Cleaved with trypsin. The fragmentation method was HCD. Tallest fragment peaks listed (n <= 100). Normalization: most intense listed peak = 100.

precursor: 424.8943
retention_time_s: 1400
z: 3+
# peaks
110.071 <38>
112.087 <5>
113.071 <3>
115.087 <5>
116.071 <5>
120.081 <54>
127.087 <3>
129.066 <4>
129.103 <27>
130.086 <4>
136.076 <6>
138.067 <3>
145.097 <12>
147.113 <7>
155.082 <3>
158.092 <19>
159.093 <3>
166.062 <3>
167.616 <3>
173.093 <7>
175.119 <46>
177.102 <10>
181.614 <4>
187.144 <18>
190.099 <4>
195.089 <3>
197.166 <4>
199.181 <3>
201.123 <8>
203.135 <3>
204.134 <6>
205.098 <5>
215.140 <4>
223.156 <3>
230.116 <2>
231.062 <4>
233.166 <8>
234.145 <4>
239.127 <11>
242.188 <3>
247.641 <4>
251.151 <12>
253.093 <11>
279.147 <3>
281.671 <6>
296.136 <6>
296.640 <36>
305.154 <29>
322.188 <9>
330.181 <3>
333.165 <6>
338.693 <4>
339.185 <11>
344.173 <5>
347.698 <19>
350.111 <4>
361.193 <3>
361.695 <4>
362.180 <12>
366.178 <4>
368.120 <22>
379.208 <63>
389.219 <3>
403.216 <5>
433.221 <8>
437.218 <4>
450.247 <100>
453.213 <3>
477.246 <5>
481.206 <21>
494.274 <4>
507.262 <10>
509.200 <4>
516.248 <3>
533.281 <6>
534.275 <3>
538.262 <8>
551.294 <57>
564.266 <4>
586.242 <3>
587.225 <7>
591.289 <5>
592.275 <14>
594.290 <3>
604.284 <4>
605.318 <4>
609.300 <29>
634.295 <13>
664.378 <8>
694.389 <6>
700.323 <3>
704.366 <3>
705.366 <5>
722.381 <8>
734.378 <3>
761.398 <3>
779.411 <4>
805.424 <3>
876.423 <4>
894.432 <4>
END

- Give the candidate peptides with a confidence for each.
  KLHDDLTAGFR
Certainty: 99%

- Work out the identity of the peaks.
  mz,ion
450.247,y4
379.208,y3
551.294,y5
120.081,immonium F
175.119,y1
110.071,immonium H
296.640,b5-NH3++
305.154,b5++
609.300,b5
368.120,int(HDD)
481.206,int(LHDD)
158.092,y1-NH3
187.144,int(LT-CO)
592.275,b5-NH3
362.180,y3-NH3
145.097,int(TA-CO)
251.151,int(LH)
253.093,int(HD)
239.127,b4-NH3++
177.102,int(GF-CO)
322.188,y2
722.381,b6
664.378,y6
433.221,y4-NH3
173.093,int(TA)
533.281,y5-H2O
694.389,a6
591.289,b5-H2O
205.098,int(GF)
112.087,immonium R-NH3
477.246,b4-NH3
403.216,b7-H2O++
215.140,int(LT)
876.423,y8-H2O
494.274,b4
366.178,int(LHD)
361.695,b6++
779.411,y7
231.062,int(DD)
247.641,b4++
181.614,b3-NH3++
129.066,int(AG)
894.432,y8
805.424,b7-H2O
223.156,int(LH-CO)
242.188,b2
761.398,y7-H2O
155.082,int(TA-H2O)
516.248,y9++
230.116,int(TAG)

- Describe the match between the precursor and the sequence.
  theoretical_mz=424.8947; error=-0.9 ppm.

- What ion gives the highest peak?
  mz=450.247; ion=y4; description=the last 4 residues (AGFR), charge 1+

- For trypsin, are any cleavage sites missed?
  The sequence shows 1: after K1.